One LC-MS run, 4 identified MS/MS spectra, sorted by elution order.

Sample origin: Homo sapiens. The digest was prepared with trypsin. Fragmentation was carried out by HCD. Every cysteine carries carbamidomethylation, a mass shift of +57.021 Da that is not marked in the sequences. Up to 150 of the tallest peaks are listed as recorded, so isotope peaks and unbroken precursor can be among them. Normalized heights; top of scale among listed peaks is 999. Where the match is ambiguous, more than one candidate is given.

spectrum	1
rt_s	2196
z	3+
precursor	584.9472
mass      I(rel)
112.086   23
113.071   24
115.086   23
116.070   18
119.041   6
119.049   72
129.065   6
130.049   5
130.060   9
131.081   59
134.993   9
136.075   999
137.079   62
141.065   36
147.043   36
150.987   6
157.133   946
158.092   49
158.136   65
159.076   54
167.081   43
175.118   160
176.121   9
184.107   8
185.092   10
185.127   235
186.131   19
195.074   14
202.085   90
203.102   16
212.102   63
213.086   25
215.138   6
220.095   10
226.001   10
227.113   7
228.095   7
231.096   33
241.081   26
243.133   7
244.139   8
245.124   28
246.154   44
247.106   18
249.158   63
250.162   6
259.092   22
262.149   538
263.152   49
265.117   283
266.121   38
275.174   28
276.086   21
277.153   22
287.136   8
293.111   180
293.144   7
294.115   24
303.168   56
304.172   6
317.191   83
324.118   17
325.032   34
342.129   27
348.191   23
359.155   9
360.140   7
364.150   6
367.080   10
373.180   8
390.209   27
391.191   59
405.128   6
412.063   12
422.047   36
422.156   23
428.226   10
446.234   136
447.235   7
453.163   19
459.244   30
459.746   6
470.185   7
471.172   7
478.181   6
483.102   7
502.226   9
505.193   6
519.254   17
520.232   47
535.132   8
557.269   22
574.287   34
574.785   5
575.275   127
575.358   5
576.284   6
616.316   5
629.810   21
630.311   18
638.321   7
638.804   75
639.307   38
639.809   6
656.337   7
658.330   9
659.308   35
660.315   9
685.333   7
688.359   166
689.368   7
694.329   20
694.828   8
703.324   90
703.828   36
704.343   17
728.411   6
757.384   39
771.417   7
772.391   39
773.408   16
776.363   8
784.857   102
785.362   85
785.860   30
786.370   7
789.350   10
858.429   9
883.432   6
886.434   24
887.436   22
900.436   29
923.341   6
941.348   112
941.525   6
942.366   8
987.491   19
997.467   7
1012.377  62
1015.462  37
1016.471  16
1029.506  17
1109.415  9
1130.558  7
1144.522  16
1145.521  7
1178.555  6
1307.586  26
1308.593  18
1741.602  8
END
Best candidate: ALYEETEQLREQ[+0.9840]SR
Probability correct: 99%
Intensity explained: 69%; Stretches of unproven order: A1-L2, T6-E7, Q8-R10
Annotation:
112.086 → R-17 immonium
136.075 → Y immonium
137.079 → Y immonium isotope
157.133 → a2
158.092 → y1-17
158.136 → a2 isotope
175.118 → y1
176.121 → y1 isotope
185.127 → b2
186.131 → b2 isotope
203.102 → int(ET-28)
213.086 → int(ET-18)
231.096 → int(ET)
241.081 → int(EE-18)
244.139 → y2-18
245.124 → y2-17
249.158 → int(LY-28)
250.162 → int(LY-28) isotope
259.092 → int(EE)
262.149 → y2
263.152 → y2 isotope
265.117 → int(YE-28)
266.121 → int(YE-28) isotope
277.153 → int(LY)
293.111 → int(YE)
294.115 → int(YE) isotope
342.129 → int(EET-18)
348.191 → b3
359.155 → int(TEQ)
360.140 → int(EET)
373.180 → y3-18
391.191 → y3
422.156 → int(YEE)
459.244 → y7^2+
459.746 → y7^2+ isotope
502.226 → y4-18
520.232 → y4
574.287 → y9^2+
574.785 → y9^2+ isotope
629.810 → y10-18^2+
630.311 → y10-18^2+ isotope
638.804 → y10^2+
639.307 → y10^2+ isotope
639.809 → y10^2+ 2nd isotope
658.330 → y5-18
659.308 → y5-17
660.315 → y5-17 isotope
694.329 → y11-18^2+
694.828 → y11-18^2+ isotope
703.324 → y11^2+
703.828 → y11^2+ isotope
771.417 → y6-18
772.391 → y6-17
784.857 → y12^2+
785.362 → y12^2+ isotope
785.860 → y12^2+ 2nd isotope
900.436 → y7-17

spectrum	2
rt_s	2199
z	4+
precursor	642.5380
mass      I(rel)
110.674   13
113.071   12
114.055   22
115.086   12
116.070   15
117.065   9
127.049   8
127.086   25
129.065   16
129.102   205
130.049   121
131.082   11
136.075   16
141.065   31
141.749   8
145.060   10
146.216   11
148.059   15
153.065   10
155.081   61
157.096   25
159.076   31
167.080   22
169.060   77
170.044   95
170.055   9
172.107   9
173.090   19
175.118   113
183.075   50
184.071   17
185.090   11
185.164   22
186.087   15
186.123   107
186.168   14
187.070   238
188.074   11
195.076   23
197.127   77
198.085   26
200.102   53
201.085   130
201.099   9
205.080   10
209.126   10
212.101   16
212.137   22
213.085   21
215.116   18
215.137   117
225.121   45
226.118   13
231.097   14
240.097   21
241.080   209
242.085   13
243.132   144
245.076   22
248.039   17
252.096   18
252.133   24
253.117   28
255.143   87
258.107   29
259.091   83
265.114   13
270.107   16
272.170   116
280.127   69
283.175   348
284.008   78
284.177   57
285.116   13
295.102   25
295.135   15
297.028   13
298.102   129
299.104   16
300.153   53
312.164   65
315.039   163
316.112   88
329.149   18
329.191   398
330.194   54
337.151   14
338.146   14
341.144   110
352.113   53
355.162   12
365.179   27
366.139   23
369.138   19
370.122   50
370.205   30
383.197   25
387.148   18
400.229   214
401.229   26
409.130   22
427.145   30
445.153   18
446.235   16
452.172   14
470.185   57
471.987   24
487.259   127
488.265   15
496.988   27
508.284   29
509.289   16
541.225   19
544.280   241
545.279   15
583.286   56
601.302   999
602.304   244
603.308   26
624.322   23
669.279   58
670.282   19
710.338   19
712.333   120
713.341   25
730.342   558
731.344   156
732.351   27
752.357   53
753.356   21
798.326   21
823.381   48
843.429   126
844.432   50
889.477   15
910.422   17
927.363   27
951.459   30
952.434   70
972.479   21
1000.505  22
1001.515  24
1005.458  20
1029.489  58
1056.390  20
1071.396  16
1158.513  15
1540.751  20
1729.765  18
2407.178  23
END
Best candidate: [+42.0106]-ASPGKPGADEAQEEEGELEGGSAGPR
Probability correct: 98%
Intensity explained: 75%; Stretches of unproven order: P3-G4, K5-E10, A11-E15, G16-E17
Annotation:
114.055 → b1
117.065 → int(GS-28)
127.049 → int(GS-18)
127.086 → int(PG-28)
129.065 → int(GA)
131.082 → int(SA-28)
141.065 → int(SA-18)
145.060 → int(GS)
155.081 → int(PG)
157.096 → int(SP-28)
159.076 → int(SA)
167.080 → int(SP-18)
172.107 → int(AQ-28)
173.090 → a2
175.118 → y1
183.075 → b2-18
185.090 → int(SP)
186.123 → int(GK)
187.070 → int(AD)
188.074 → int(AD) isotope
200.102 → int(AQ)
201.085 → b2
215.137 → int(EL-28)
225.121 → int(EL-18)
226.118 → int(PGA)
231.097 → int(EE-28)
240.097 → int(QE-18)
241.080 → int(EE-18)
242.085 → int(EE-18) isotope
243.132 → int(EL)
245.076 → int(DE)
255.143 → y2-17
258.107 → int(QE)
259.091 → int(EE)
272.170 → y2
280.127 → b3-18
283.175 → int(PGK)
284.177 → int(PGK) isotope
298.102 → int(ADE-18)
299.104 → int(ADE-18) isotope
300.153 → int(GEL)
312.164 → y3-17
316.112 → int(ADE)
329.191 → y3
330.194 → y3 isotope
337.151 → b4-18
341.144 → int(PGAD)
355.162 → b4
369.138 → int(QEE-18)
370.205 → int(SPGK)
383.197 → y4-17
387.148 → int(QEE)
400.229 → y4
401.229 → y4 isotope
445.153 → int(EEEG)
470.185 → int(PGADE)
487.259 → y5
488.265 → y5 isotope
508.284 → int(PGKPGA)
509.289 → int(PGKPGA) isotope
541.225 → int(PGADEA)
544.280 → y6
545.279 → y6 isotope
583.286 → y7-18
601.302 → y7
602.304 → y7 isotope
603.308 → y7 2nd isotope
712.333 → y8-18
713.341 → y8-18 isotope
730.342 → y8
731.344 → y8 isotope
732.351 → y8 2nd isotope
843.429 → y9
844.432 → y9 isotope
952.434 → b10
1005.458 → b11-18
1029.489 → y11

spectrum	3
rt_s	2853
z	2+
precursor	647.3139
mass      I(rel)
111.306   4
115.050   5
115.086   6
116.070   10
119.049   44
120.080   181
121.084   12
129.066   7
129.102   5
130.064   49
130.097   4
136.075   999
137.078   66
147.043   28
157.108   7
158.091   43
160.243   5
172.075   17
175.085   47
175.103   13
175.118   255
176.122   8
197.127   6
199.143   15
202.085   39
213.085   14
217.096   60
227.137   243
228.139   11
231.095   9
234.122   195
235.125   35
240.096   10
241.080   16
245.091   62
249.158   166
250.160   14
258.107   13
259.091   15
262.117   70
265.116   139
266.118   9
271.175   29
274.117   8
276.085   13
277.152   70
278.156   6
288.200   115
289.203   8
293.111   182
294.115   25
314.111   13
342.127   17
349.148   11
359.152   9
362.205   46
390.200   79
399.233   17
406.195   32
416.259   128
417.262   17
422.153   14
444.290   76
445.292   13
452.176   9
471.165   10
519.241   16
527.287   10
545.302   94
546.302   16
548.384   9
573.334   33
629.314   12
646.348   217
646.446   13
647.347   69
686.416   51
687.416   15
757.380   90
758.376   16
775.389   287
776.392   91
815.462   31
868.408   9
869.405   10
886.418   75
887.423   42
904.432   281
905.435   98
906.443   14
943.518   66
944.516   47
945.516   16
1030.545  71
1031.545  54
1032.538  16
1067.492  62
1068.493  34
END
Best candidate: [+42.0106]-ALYEETEQLR
Probability correct: 99%
Intensity explained: 69%; Stretches of unproven order: A1-L2, E5-T6
Annotation:
136.075 → Y immonium
137.078 → Y immonium isotope
157.108 → y1-18
158.091 → y1-17
175.118 → y1
176.122 → y1 isotope
199.143 → a2
213.085 → int(ET-18)
227.137 → b2
228.139 → b2 isotope
231.095 → int(ET)
240.096 → int(EQ-18)
241.080 → int(EE-18)
249.158 → int(LY-28)
250.160 → int(LY-28) isotope
258.107 → int(EQ)
259.091 → int(EE)
265.116 → int(YE-28)
266.118 → int(YE-28) isotope
271.175 → y2-17
277.152 → int(LY)
278.156 → int(LY) isotope
288.200 → y2
289.203 → y2 isotope
293.111 → int(YE)
294.115 → int(YE) isotope
359.152 → int(TEQ)
362.205 → a3
390.200 → b3
399.233 → y3-17
406.195 → int(LYE)
416.259 → y3
417.262 → y3 isotope
422.153 → int(YEE)
519.241 → b4
527.287 → y4-18
545.302 → y4
546.302 → y4 isotope
757.380 → y6-18
758.376 → y6-18 isotope
775.389 → y6
776.392 → y6 isotope
886.418 → y7-18
887.423 → y7-18 isotope
904.432 → y7
905.435 → y7 isotope
906.443 → y7 2nd isotope
1067.492 → y8
1068.493 → y8 isotope

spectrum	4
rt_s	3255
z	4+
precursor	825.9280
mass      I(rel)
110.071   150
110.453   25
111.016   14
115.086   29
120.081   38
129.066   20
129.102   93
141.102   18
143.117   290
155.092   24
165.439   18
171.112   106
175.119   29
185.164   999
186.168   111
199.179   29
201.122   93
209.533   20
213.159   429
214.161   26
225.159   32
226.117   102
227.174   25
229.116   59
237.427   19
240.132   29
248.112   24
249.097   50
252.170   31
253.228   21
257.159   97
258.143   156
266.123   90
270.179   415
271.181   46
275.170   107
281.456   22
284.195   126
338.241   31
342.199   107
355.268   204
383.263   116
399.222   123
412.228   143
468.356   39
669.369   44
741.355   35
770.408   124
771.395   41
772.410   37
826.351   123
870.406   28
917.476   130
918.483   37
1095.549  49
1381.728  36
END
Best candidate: LVGILDILDEENRLPQPSDQHFTSAVHQK selected as M+1
Probability correct: 90%
Intensity explained: 86%; Stretches of unproven order: L1-V2, L5-Q16, P17-H21, S24-V26, Q28-K29
Annotation:
110.071 → H immonium
120.081 → F immonium
129.102 → y1-18
143.117 → int(GI-28)
171.112 → int(GI)
185.164 → a2
186.168 → a2 isotope
199.179 → int(IL-28)
201.122 → int(LD-28)
213.159 → b2
214.161 → b2 isotope
226.117 → int(PQ)
227.174 → int(IL)
229.116 → int(LD)
252.170 → b3-18
257.159 → y2-18
258.143 → y2-17
266.123 → int(QH)
270.179 → b3
271.181 → b3 isotope
275.170 → y2
284.195 → int(GIL)
342.199 → int(ILD)
355.268 → a4
383.263 → b4
399.222 → int(GILD)
412.228 → y3
669.369 → y6
741.355 → y13^2+
770.408 → y7
917.476 → y8
918.483 → y8 isotope